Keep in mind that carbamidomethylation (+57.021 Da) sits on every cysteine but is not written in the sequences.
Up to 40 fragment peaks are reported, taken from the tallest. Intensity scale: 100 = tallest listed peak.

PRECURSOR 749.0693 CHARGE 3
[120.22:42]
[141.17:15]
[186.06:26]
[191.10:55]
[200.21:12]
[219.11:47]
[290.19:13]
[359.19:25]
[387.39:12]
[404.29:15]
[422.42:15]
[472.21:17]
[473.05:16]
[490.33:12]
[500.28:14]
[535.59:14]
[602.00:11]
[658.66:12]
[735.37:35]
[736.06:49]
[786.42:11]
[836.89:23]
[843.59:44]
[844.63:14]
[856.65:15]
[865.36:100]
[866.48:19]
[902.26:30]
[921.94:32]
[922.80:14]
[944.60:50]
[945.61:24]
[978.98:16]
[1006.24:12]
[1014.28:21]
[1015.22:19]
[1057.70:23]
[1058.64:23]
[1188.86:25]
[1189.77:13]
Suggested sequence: AFANIGSDPALMLTGPVDVTKK 99%
Formula: C100H165N25O31S
Precursor mass error: +1.6 ppm
Explained intensity: 63%
Backbone bonds with an ion: 9 of 21
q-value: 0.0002
Annotation:
immonium F	120.22
a2+	191.10
b2+	219.11
b3+	290.19
b4-NH3+	387.39
b4+	404.29
y8++	422.42
b5-NH3+	500.28
y14++	735.37
y7+	786.42
y16++	836.89
y8+	843.59
y8+ iso1	844.63
y17++	865.36
y18++	921.94
y9+ or b10+	944.60
y19++	978.98
y20++	1014.28
y10+ or b11+	1057.70
y11+	1188.86
y11+ iso1	1189.77

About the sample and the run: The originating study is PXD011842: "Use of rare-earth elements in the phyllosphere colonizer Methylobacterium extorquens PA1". The analysed material came from Methylorubrum extorquens PA1. Peptides were produced with trypsin as the protease. Mass spectrometer Orbitrap Fusion, fragmentation HCD. MS2 resolution: low (0.5 m/z tolerance).